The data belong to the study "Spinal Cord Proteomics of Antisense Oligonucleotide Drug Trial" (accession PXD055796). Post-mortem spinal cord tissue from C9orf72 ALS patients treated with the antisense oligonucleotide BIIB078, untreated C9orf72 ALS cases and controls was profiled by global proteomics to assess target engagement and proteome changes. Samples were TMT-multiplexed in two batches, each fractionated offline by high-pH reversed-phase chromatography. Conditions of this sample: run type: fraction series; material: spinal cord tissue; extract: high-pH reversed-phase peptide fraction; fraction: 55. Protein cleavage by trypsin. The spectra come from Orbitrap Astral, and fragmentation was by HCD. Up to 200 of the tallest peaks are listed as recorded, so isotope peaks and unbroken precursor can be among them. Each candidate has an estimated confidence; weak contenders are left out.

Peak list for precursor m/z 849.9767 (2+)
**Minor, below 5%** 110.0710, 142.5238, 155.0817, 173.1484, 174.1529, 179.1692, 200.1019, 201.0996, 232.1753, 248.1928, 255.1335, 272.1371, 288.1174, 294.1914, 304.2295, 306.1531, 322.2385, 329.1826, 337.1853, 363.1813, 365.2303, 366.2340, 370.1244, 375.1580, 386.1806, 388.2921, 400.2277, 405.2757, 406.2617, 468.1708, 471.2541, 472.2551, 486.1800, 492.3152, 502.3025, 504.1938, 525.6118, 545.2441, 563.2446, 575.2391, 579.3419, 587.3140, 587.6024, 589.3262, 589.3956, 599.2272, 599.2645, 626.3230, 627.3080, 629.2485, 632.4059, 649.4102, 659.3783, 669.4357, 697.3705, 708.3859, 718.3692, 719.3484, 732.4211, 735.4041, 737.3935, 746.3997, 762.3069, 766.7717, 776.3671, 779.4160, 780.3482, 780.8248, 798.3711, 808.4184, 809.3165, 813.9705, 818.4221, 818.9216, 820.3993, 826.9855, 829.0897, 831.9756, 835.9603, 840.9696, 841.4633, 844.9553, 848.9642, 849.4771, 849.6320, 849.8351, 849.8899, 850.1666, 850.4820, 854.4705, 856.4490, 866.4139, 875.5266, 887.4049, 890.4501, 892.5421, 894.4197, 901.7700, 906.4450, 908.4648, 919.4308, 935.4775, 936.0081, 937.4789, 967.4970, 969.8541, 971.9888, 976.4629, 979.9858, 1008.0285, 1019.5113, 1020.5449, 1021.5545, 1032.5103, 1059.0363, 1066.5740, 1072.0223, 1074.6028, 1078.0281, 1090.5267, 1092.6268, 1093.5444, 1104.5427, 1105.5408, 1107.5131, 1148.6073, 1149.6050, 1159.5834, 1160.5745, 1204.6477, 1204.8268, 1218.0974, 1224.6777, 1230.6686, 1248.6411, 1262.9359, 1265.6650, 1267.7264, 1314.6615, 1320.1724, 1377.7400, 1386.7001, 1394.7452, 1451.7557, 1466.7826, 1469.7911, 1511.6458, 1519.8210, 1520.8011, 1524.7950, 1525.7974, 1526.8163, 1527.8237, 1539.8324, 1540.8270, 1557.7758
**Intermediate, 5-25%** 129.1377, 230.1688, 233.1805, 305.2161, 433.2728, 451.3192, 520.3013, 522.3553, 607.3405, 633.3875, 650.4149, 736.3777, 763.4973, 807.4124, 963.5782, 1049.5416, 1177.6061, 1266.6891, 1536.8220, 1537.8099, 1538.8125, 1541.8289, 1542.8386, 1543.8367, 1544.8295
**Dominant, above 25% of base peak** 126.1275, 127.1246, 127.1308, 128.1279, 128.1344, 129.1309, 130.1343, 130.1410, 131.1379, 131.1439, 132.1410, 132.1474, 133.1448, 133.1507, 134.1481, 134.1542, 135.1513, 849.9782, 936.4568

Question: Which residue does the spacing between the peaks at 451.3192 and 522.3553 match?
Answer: The gap comes to 71.0361. The residue that fits is alanine (A), residue mass 71.0371.

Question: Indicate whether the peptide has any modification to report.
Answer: Yep: a TMTpro tag on the N-terminus and a TMTpro tag on K10.

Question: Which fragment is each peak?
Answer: 451.3192: y1 | 522.3553: y2 | 650.4149: y3 | 763.4973: y4 | 892.5421: y5 | 963.5782: y6 | 1092.6268: y7 | 1266.6891: y9 | 433.2728: b1 | 520.3013: b2 | 607.3405: b3 | 736.3777: b4 | 807.4124: b5 | 936.4568: b6 | 1049.5416: b7 | 1177.6061: b8 | 1248.6411: b9 | 632.4059: y3-H2O | 633.3875: y3-NH3 | 1074.6028: y7-H2O | 589.3262: b3-H2O | 718.3692: b4-H2O | 719.3484: b4-NH3 | 919.4308: b6-NH3 | 1032.5103: b7-NH3 | 1159.5834: b8-H2O | 1160.5745: b8-NH3 | 405.2757: a1 | 492.3152: a2 | 579.3419: a3 | 708.3859: a4 | 779.4160: a5 | 908.4648: a6 | 1149.6050: a8 | 840.9696: precursor-H2O^2+ | 841.4633: precursor-NH3^2+ | 849.9782: precursor^2+ | 200.1019: int QA | 288.1174: int SEA | 305.2161: whole tag | 126.1275: tag reporter | 127.1246: tag reporter | 127.1308: tag reporter | 128.1279: tag reporter | 128.1344: tag reporter | 129.1309: tag reporter | 129.1377: tag reporter | 130.1343: tag reporter | 130.1410: tag reporter | 131.1379: tag reporter | 131.1439: tag reporter | 132.1410: tag reporter | 132.1474: tag reporter | 133.1448: tag reporter | 133.1507: tag reporter | 134.1481: tag reporter | 134.1542: tag reporter | 135.1513: tag reporter | 808.4184: b5 isotope | 850.4820: precursor^2+ isotope

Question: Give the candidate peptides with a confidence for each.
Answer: [TMTpro]-QSSEAEIQAK[TMTpro]
Probability correct: 99%

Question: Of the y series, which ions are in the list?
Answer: y1, y2, y3, y4, y5, y6, y7 and y9.

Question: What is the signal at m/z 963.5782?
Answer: m/z 963.5782 is y6: the last 6 residues (AEIQAK), charge 1+.